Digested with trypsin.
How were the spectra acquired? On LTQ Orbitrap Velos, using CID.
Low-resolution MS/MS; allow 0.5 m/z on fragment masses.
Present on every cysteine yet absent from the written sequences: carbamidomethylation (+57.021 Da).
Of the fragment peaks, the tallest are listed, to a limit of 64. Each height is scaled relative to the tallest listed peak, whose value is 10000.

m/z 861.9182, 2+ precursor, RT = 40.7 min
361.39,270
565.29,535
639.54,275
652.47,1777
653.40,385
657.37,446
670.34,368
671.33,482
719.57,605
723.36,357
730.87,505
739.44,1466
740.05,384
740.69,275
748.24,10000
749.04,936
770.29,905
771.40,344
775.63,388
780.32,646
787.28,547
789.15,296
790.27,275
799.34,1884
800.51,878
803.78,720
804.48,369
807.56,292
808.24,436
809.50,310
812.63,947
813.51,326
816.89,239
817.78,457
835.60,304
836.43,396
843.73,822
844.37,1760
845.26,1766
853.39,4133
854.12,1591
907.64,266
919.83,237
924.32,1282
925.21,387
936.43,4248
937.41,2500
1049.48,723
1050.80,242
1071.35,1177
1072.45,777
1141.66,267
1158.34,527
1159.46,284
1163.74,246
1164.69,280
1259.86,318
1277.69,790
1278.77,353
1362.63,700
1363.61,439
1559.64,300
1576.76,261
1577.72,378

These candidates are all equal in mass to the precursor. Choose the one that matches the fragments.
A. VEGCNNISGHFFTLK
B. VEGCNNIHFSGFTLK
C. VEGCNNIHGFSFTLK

B.

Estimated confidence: secure
Assignments: 565.29: y5, 652.47: y6 +S, 799.34: y7 +F, 936.43: y8 +H, 1049.48: y9 +I, 1277.69: y11 +NN, 748.24: y13++ +GC, 812.63: y14++ +E, 787.28: b7, 924.32: b8 +H, 1071.35: b9 +F, 1158.34: b10 +S, 1362.63: b12 +GF, 1576.76: b14 +TL, 770.29: b7-NH3, 1559.64: b14-NH3, 653.40: y6 13C, 771.40: b7-NH3 13C, 800.51: y7 13C, 925.21: b8 13C, 937.41: y8 13C, 1072.45: b9 13C, 1159.46: b10 13C, 1278.77: y11 13C, 1363.61: b12 13C